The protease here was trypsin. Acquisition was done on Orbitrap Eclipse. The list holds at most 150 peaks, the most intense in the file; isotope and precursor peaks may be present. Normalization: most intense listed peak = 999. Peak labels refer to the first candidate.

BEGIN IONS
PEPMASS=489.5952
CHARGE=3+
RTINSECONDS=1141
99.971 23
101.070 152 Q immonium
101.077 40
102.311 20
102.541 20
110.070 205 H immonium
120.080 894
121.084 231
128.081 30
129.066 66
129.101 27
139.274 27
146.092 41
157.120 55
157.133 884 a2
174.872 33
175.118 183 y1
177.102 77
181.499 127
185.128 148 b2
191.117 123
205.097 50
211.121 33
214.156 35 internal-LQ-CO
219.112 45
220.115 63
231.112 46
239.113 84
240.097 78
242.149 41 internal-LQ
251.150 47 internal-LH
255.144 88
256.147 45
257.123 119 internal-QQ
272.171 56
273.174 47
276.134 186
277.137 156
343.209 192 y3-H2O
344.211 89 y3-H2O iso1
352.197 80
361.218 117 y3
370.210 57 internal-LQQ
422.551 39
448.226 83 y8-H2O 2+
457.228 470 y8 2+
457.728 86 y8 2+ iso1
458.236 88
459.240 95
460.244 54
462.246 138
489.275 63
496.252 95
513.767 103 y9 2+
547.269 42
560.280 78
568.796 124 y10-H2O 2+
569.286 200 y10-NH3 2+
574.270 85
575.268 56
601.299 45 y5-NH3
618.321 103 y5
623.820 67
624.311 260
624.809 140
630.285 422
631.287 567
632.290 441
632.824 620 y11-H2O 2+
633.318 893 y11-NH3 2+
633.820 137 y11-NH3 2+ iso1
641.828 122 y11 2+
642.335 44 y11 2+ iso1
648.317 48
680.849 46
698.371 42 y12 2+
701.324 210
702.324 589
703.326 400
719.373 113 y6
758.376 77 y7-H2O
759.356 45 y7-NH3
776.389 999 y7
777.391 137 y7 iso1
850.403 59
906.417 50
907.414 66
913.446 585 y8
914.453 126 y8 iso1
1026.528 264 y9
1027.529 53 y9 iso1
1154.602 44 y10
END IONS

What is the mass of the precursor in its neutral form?
The expression (m/z − 1.00728) × 3 evaluates to 1465.764 Da.

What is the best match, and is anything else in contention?
ALQQLHGTQESVR [99%]

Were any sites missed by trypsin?
It has none.

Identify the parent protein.
Alveolin domain containing intermediate filament IMC1 (ALV1, A0A125YFV7), residues 55 to 67.

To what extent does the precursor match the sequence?
m/z (calc) = 489.5952; error = 0.0 ppm.